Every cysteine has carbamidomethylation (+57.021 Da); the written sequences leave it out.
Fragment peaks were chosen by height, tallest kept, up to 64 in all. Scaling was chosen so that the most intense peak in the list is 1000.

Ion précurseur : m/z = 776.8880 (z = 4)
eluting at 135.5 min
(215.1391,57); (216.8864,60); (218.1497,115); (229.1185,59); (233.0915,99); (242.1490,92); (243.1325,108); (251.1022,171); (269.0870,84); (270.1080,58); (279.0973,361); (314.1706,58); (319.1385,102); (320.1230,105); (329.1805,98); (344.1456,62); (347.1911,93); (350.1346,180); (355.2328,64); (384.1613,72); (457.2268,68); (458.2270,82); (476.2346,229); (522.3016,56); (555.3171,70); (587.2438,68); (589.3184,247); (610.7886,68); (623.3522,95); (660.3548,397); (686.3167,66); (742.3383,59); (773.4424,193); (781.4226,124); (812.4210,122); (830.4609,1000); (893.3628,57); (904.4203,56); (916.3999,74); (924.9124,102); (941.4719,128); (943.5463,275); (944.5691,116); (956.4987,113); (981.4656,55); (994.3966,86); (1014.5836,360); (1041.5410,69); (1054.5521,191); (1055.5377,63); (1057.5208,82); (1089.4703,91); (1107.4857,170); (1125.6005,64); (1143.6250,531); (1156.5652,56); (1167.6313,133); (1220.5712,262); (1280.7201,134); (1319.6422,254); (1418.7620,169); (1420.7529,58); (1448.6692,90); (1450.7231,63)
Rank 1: YDAYGWHTILVEDGNNIEAIGLAIEEAK [confident]
Theoretical neutral mass: 3103.5138 Da | Precursor error: +2.9 ppm | Share of listed intensity explained: 68% | Backbone bonds with an ion: 18 of 27 | Precursor neutral mass: 3103.523 Da
Fragment assignments:
mz,ion
215.1391,TI internal
218.1497,y2+
229.1185,VE internal
242.1490,AIG internal
243.1325,IE internal
251.1022,a2+
279.0973,b2+
314.1706,IEA internal
329.1805,y3-H2O+
344.1456,VED internal
347.1911,y3+
350.1346,b3+
355.2328,AIGL internal
457.2268,LVED internal
458.2270,y4-H2O+
476.2346,y4+
589.3184,y5+
610.7886,b10++
660.3548,y6+
773.4424,y7+
830.4609,y8+
893.3628,b7+
916.3999,b16-NH3++
924.9124,b16++
943.5463,y9+
994.3966,b8+
1014.5836,y10+
1089.4703,b9-H2O+
1107.4857,b9+
1143.6250,y11+
1220.5712,b10+
1319.6422,b11+

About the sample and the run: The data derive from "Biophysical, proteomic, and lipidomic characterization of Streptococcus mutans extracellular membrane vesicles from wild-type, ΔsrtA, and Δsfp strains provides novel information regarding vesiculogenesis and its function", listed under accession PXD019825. Organism of origin: Streptococcus mutans serotype C. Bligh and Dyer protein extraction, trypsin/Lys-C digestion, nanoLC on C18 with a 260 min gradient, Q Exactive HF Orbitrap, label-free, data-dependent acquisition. Sample details: material: cytoplasmic membrane; medium: Terleckyj defined medium; genotype: srtA deletion. Cleavage enzyme: trypsin. Analysis was carried out on Q Exactive HF.